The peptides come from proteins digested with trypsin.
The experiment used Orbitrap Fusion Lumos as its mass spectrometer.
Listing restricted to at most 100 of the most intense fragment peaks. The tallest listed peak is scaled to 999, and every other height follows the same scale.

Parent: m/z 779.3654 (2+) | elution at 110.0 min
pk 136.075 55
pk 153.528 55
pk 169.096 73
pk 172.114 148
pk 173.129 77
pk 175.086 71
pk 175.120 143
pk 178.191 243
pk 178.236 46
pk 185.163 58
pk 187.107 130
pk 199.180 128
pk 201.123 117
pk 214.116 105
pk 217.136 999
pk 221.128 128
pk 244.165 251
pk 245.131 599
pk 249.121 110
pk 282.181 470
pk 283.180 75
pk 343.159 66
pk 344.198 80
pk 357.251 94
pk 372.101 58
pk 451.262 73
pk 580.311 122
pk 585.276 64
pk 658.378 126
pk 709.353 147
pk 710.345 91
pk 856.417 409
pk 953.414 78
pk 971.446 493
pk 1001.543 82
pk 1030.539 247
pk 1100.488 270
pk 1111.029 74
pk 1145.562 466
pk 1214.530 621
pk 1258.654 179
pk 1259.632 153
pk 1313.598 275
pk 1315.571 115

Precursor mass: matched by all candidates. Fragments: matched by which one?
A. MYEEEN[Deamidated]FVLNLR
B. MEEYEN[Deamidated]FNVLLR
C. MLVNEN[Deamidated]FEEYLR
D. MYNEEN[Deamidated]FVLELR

Option C, MLVNEN[Deamidated]FEEYLR. Count of matched b and y ions: 1 for A, 1 for B, 11 for C and 1 for D.

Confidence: 99%
Ions assigned: 136.075: immonium Y; 175.120: y1; 214.116: internal VN; 217.136: a2; 245.131: b2; 343.159: internal VNE; 344.198: b3; 451.262: y3; 580.311: y4; 709.353: y5; 856.417: y6; 971.446: y7; 1100.488: y8; 1214.530: y9; 1313.598: y10